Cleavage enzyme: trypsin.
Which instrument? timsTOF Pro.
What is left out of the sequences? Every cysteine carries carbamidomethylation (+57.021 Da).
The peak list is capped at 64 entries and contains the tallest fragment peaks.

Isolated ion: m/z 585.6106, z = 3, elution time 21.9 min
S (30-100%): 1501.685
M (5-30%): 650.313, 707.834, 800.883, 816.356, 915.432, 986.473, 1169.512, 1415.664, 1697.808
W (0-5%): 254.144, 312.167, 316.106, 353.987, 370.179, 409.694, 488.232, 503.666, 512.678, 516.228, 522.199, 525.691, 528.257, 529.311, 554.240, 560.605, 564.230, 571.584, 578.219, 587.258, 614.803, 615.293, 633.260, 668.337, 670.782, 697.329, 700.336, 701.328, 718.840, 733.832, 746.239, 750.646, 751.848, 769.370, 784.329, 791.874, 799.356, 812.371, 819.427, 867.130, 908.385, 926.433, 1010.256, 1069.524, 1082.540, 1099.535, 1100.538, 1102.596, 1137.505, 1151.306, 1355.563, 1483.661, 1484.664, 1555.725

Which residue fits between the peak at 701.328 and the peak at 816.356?
A residue mass of 115.027, that of aspartate (D), matches the observed gap of 115.028.

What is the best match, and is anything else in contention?
- GPVSDAELAVDHQTGMK [0.99]

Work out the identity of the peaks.
y14 = 1501.685, y15++ = 800.883, y16 = 1697.808, y13++ = 707.834, y7 = 816.356, y8 = 915.432, y9 = 986.473, y12++ = 650.313, y14-NH3 = 1484.664, y14-H2O = 1483.661, y15-H2O++ = 791.874, y11++ = 614.803, y10 = 1099.535, y6 = 701.328, b8 = 769.370, y10-NH3 = 1082.540

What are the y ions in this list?
y6, y7, y8, y9, y10, y11, y12, y13, y14, y15 and y16.

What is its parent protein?
Het-C-domain-containing protein (PDIGIT_LOCUS1108, A0A9W4XK51), residues 139 to 155.

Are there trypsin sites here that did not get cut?
It has none.

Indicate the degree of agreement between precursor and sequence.
A theoretical m/z of 585.6174 puts the error at -11.7 ppm.